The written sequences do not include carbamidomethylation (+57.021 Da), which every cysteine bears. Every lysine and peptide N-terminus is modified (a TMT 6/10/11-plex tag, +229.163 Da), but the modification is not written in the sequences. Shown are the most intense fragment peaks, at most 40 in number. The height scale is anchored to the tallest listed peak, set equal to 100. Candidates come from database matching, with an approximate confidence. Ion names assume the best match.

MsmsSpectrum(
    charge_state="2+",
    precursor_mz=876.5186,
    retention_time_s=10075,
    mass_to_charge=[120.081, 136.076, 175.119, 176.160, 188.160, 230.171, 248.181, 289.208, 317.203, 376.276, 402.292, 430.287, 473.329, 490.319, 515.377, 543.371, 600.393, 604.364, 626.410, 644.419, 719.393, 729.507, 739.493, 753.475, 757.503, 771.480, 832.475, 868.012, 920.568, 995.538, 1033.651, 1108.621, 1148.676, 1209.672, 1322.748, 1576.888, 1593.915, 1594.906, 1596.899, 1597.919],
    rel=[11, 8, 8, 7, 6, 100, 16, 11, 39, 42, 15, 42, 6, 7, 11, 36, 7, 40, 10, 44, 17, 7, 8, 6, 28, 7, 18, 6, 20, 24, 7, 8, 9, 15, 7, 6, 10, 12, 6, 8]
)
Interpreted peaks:
- 376.276: y1
- 490.319: y2
- 604.364: y3
- 719.393: y4
- 832.475: y5
- 995.538: y6
- 1108.621: y7
- 1209.672: y8
- 1322.748: y9
- 317.203: b1
- 430.287: b2
- 543.371: b3
- 644.419: b4
- 757.503: b5
- 920.568: b6
- 1033.651: b7
- 1148.676: b8
- 626.410: b4-H2O
- 739.493: b5-H2O
- 289.208: a1
- 402.292: a2
- 515.377: a3
- 729.507: a5
- 868.012: p-NH3(2+)
- 136.076: imm Y
- 230.171: cleaved tag
Best match: SLLTLYLDNNK - high
Molecular formula: C74[13C]8H136N16[15N]2O23
Error: -0.5 ppm
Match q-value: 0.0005
Protein's organism: Homo sapiens
Specificity: one end was not made by the enzyme

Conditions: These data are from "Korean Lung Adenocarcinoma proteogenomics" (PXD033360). The sample was sourced from Homo sapiens. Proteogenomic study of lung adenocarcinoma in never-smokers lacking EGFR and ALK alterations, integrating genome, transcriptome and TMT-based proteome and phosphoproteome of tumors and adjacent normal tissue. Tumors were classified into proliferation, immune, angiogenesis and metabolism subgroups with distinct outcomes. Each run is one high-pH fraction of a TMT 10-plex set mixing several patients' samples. Sample details: material: lung tissue; clinical group: never-smoker lung adenocarcinoma without EGFR or ALK alteration; extract: tryptic peptides, high-pH reversed-phase fraction, global proteome; fraction: 13. The digestion used trypsin. Run on Q Exactive, fragmented with HCD.